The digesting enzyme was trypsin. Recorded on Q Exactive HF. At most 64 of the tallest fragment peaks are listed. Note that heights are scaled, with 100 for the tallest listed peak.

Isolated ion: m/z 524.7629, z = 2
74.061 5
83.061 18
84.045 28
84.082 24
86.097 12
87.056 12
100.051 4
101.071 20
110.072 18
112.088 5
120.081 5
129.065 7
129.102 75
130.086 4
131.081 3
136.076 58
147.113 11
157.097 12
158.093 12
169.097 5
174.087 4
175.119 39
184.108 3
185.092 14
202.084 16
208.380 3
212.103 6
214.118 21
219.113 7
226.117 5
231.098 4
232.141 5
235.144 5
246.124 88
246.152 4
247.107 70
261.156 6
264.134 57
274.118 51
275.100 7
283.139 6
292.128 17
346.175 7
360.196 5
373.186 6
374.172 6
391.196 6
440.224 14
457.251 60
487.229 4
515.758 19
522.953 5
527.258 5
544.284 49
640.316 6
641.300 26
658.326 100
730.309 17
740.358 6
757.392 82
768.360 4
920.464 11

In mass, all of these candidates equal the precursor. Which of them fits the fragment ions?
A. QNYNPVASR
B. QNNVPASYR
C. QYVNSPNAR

C; QYVNSPNAR. Match counts for b and y ions: 2 for A, 2 for B and 10 for C.

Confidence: firm
Fragment assignments: 84.045 -> Q-NH3 immonium, 87.056 -> N immonium, 101.071 -> a1, 112.088 -> R-NH3 immonium, 136.076 -> Y immonium, 157.097 -> int. SP-CO, 158.093 -> y1-NH3, 175.119 -> y1, 184.108 -> int. PN-CO, 185.092 -> int. SP, 212.103 -> int. PN, 214.118 -> int. VN, 246.152 -> y2, 264.134 -> a2, 274.118 -> b2-H2O, 275.100 -> b2-NH3, 283.139 -> int. PNA, 292.128 -> b2, 360.196 -> y3, 373.186 -> b3-H2O, 374.172 -> b3-NH3, 391.196 -> b3, 440.224 -> y4-NH3, 457.251 -> y4, 487.229 -> b4-H2O, 515.758 -> precursor-H2O++, 527.258 -> y5-NH3, 544.284 -> y5, 640.316 -> y6-H2O, 641.300 -> y6-NH3, 658.326 -> y6, 740.358 -> y7-NH3, 757.392 -> y7, 920.464 -> y8